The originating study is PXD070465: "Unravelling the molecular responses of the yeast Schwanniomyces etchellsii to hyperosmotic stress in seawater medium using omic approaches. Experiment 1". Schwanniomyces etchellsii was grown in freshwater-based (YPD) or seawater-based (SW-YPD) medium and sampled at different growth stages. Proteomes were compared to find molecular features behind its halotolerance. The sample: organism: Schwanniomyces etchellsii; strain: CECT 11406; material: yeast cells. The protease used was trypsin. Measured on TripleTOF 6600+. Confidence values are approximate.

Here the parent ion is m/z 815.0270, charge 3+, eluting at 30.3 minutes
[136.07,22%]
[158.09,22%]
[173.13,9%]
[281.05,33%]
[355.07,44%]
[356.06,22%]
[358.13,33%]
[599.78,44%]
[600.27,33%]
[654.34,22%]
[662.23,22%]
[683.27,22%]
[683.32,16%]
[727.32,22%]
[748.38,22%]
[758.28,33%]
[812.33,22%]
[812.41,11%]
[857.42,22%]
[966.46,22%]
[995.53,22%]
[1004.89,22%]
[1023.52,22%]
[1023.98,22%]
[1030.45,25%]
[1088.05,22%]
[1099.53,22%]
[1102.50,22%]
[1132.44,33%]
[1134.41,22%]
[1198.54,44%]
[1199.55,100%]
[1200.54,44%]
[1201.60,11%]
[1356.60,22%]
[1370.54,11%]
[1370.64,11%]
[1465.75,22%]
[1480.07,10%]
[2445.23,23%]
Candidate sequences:
1. C[Carbamidomethyl]NLC[Carbamidomethyl]NLQNDIPAAFEYDETR: 0.90
Mods: carbamidomethylation on C1 and carbamidomethylation on C4
Elemental formula: C102H155N29O37S2
Precursor error: +0.5 ppm
Intensity explained: 25%
Bonds covered: 5 of 19
Order not fixed by the main ion series: C1-N5, L6-D9, P11-A12, A13-F14, E15-R20
Fragment ions: 812.33 y6, 1030.45 y8, 1198.54 y10, 599.78 y10^2, 662.23 b5, 1132.44 b9, 758.28 b6-NH3, 358.13 int. QND